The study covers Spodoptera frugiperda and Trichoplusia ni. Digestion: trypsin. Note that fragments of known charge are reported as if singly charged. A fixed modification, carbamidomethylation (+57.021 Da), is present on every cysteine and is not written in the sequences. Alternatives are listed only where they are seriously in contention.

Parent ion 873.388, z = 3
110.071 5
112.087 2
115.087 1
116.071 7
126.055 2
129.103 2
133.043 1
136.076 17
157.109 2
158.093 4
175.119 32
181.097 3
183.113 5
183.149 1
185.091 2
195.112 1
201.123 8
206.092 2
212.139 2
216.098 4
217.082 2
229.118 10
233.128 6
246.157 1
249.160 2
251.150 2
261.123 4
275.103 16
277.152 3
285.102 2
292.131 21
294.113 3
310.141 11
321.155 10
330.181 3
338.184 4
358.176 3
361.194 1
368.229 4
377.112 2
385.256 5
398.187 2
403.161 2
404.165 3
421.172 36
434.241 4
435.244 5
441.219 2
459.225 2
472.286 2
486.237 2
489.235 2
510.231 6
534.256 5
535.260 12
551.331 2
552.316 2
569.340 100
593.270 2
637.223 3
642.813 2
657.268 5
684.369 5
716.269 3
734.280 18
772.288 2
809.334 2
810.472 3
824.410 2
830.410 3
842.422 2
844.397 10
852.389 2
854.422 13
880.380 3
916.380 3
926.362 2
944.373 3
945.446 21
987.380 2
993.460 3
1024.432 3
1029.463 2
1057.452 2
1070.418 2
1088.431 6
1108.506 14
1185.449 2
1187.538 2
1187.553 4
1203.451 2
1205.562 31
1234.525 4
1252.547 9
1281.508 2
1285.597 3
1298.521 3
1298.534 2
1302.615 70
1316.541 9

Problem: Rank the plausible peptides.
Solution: LDTNTDM(ox)HISGDPPYTCDPSPLR
Conf.: 99%

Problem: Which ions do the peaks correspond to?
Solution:
ion	m/z
y1	175.12
y3	385.26
y4	472.29
y5	569.34
y6	684.37
y7	844.40
y8	945.45
y9	1108.51
y10	1205.56
y11	1302.62
b2	229.12
b8	944.37
b9	1057.45
b12	1316.54
y1-18	157.11
y1-17	158.09
y3-17	368.23
y5-18	551.33
y5-17	552.32
y10-18	1187.55
y11-17	1285.60
b8-64	880.38
b8-18	926.36
b9-64	993.46
b12-64	1252.55
b12-18	1298.53
a2	201.12
a8	916.38
a9	1029.46
int PS	185.09
int PP	195.11
int TN	216.10
int DT	217.08
int PY-28	233.13
int HI	251.15
int PY	261.12
int M(ox)H	285.10
int DPP	310.14
int HIS	338.18
int PPY	358.18
int TCD	377.11
int M(ox)HI	398.19
int PPYT	459.23
int PPYTCD	734.28
H immonium	110.07
R-17 immonium	112.09
C(cam) immonium	133.04
Y immonium	136.08